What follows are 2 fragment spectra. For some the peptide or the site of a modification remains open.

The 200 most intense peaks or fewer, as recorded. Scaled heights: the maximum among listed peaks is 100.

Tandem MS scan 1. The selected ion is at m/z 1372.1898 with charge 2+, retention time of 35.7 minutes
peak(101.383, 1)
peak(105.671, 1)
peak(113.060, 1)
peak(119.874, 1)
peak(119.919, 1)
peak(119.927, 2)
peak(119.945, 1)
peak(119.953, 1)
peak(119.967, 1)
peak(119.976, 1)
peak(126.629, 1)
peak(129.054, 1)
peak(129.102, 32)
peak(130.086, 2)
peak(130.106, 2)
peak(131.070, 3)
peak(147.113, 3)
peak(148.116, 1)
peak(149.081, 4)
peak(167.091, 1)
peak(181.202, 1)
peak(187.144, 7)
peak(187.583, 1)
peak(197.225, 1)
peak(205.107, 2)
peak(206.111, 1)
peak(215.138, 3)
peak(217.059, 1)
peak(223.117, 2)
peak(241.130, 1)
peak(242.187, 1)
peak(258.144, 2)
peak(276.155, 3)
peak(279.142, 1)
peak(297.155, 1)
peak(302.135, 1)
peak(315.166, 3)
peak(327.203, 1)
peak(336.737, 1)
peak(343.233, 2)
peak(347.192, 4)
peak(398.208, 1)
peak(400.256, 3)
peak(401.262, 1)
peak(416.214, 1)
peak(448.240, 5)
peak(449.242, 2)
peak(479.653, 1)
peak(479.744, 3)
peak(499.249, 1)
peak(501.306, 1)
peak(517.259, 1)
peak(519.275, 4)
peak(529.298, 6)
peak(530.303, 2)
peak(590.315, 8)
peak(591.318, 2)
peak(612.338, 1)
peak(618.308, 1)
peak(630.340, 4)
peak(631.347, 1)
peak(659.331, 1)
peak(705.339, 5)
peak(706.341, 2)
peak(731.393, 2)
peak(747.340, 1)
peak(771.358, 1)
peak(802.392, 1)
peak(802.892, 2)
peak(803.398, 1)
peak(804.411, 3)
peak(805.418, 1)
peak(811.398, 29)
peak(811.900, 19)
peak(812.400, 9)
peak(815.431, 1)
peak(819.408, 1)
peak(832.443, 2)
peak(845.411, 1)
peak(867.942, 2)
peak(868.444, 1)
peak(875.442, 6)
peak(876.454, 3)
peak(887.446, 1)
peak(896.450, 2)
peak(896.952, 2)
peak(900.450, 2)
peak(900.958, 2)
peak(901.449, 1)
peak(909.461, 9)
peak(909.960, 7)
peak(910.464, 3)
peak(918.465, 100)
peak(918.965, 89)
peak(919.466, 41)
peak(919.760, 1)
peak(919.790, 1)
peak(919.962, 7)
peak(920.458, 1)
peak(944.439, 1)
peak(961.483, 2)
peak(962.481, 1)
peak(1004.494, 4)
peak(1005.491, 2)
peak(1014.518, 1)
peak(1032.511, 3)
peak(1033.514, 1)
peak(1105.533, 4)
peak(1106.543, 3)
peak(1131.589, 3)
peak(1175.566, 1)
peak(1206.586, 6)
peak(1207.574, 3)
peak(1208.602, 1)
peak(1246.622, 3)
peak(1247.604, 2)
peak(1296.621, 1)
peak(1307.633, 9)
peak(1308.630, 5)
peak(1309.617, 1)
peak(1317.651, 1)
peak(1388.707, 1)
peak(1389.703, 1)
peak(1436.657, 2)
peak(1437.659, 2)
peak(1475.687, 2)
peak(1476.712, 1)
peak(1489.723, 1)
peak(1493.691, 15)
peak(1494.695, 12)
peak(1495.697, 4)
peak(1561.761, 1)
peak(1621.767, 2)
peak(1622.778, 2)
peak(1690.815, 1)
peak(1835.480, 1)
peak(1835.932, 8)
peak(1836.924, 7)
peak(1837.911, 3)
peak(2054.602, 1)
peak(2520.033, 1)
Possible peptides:
  KDLYANNVLSGGTTMYPGIADRMQK | 0.60
Observed mass: 2742.365 Da
Peak identities:
147.113,y(1)
1309.617,y(11)
819.408,b(7)
918.465,b(8)
129.102,y(1)-H2O
130.086,y(1)-NH3
258.144,y(2)-NH3
659.331,y(5)-H2O
900.450,b(8)-H2O
1014.518,b(9)-NH3
315.166,internal LSGG
327.203,internal NVL
130.106,y(1)-H2O M+1
148.116,y(1) M+1
901.449,b(8)-H2O M+1
919.466,b(8) M+1

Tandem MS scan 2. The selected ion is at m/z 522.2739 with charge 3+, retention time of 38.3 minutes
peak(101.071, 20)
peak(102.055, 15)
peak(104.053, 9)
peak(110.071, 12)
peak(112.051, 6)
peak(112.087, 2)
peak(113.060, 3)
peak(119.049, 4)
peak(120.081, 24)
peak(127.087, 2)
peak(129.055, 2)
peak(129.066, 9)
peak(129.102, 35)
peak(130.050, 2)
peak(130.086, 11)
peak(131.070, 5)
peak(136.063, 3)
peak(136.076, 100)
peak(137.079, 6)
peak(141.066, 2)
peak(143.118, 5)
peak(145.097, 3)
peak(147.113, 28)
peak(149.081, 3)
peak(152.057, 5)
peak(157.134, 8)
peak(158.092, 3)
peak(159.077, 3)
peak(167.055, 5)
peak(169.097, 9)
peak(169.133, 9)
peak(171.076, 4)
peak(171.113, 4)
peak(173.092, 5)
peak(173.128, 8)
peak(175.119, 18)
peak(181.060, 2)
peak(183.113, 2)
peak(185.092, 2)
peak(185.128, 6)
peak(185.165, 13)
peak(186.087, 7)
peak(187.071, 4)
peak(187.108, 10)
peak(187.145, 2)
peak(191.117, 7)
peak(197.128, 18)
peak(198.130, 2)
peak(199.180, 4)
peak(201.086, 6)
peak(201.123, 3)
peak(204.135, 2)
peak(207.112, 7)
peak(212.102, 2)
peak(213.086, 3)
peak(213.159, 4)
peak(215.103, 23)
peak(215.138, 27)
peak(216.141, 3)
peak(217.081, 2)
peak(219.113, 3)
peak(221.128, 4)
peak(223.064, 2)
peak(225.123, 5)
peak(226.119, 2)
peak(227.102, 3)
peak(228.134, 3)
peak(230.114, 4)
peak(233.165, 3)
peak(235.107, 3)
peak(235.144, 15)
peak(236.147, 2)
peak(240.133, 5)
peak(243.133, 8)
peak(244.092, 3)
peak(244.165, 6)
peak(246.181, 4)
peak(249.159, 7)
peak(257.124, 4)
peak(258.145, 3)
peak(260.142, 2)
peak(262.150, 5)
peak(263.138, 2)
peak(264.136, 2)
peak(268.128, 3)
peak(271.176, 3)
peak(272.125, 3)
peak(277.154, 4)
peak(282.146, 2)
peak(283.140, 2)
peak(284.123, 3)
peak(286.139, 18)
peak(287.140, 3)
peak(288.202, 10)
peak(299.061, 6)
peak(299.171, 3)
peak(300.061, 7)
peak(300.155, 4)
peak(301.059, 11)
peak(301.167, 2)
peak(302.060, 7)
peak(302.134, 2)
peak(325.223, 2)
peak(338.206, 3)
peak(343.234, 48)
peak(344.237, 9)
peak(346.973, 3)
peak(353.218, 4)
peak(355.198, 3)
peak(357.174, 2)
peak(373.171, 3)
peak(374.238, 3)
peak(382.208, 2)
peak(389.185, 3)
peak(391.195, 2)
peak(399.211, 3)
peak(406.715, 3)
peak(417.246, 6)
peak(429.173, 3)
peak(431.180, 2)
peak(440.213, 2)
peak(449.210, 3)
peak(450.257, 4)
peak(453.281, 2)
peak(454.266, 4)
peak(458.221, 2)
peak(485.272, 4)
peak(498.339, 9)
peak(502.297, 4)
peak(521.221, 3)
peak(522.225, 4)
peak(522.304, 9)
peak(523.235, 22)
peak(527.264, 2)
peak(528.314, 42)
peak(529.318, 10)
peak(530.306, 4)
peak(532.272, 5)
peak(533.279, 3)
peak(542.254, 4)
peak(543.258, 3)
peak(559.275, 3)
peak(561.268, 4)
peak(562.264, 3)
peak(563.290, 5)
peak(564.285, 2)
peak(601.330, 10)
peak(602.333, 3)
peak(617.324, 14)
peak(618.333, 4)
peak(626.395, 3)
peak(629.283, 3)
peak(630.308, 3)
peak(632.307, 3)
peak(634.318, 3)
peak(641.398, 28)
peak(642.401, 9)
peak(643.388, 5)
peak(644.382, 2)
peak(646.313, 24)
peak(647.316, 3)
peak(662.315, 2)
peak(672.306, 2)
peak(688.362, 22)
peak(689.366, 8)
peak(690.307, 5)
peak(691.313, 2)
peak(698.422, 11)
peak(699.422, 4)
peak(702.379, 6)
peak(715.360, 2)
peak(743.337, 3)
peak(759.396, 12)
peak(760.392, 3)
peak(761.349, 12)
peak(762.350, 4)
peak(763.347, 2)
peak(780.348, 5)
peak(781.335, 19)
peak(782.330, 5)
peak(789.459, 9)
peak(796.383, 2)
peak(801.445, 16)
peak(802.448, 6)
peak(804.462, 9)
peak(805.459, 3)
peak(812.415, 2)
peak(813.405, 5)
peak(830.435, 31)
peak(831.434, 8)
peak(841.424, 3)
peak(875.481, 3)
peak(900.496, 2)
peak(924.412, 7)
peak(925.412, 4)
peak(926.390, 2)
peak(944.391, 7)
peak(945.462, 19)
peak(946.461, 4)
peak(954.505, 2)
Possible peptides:
  MKETAEAYLGQPVK | 0.99
Error: +2.0 ppm; Observed mass: 1563.800 Da
Peak identities:
147.113,y(1)
246.181,y(2)
343.234,y(3)
528.314,y(5)
641.398,y(6)
804.462,y(7)
260.142,b(2)
389.185,b(3)
561.268,b(5)
690.307,b(6)
761.349,b(7)
924.412,b(8)
129.102,y(1)-H2O
130.086,y(1)-NH3
325.223,y(3)-H2O
453.281,y(4)-H2O
454.266,y(4)-NH3
672.306,b(6)-H2O
743.337,b(7)-H2O
662.315,a(6)
272.125,internal AEA
283.140,internal GQP
284.123,internal ETA-H2O
299.171,internal LGQ
302.134,internal ETA
373.171,internal TAEA
382.208,internal GQPV
431.180,internal ETAE
101.071,imm Q
102.055,imm E
104.053,imm M
136.076,imm Y
137.079,imm Y M+1
344.237,y(3) M+1
529.318,y(5) M+1
642.401,y(6) M+1
691.313,b(6) M+1
762.350,b(7) M+1
763.347,b(7) M+2
805.459,y(7) M+1
925.412,b(8) M+1
Probable second peptide in the scan: VDALNDEIR (2+, m/z 522.77): y(1) 175.119, b(2) 215.103, b(3) 286.139, y(2) 288.202, y(3) 417.246, y(4) 532.272, y(5) 646.313, y(6) 759.396, y(7) 830.435, y(8) 945.462

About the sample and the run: Organism: Homo sapiens. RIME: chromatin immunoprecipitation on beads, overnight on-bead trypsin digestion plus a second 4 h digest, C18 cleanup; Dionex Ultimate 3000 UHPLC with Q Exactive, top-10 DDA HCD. Cleavage enzyme: trypsin. Mass spectrometer Q Exactive, fragmentation HCD.